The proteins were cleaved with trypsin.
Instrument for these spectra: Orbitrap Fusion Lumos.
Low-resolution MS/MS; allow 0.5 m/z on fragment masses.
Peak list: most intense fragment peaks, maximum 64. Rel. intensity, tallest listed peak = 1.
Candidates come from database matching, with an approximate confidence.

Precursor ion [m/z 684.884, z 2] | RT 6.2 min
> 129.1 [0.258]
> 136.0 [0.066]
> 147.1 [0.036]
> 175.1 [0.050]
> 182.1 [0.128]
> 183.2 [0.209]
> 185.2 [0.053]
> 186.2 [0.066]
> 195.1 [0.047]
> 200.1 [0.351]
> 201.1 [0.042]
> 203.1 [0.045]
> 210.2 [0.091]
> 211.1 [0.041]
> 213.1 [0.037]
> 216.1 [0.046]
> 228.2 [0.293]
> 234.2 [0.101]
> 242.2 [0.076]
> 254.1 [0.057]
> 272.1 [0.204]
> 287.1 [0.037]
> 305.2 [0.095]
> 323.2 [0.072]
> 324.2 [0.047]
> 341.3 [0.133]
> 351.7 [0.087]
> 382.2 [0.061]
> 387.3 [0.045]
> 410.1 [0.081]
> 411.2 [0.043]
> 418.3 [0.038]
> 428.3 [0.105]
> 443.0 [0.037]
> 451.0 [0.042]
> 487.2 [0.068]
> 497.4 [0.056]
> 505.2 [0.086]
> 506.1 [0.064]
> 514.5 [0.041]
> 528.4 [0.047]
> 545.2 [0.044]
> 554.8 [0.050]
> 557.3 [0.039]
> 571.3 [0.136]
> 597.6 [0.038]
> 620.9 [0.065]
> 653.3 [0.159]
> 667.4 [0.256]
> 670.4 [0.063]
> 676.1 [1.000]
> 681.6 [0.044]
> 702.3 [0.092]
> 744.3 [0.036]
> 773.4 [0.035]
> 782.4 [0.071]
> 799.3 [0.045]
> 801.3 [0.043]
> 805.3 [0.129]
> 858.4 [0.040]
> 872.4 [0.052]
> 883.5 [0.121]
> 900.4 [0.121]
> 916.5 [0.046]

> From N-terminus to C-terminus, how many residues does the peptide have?
It contains 11 residues.

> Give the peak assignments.
175.1 y1
272.1 y2
428.3 y3
557.3 y4
670.4 y5
900.4 y7
571.3 y9(2+)
620.9 y10(2+)
228.2 b2
341.3 b3
254.1 y2-H2O
653.3 y5-NH3
782.4 y6-NH3
883.5 y7-NH3
210.2 b2-H2O
323.2 b3-H2O
200.1 a2
676.1 prec-H2O(2+)

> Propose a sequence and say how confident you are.
QVLQTELERPR
Estimated confidence: secure

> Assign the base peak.
What appears at m/z 676.1 is prec-H2O(2+), namely the whole peptide after loss of water.

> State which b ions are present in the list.
b2 and b3.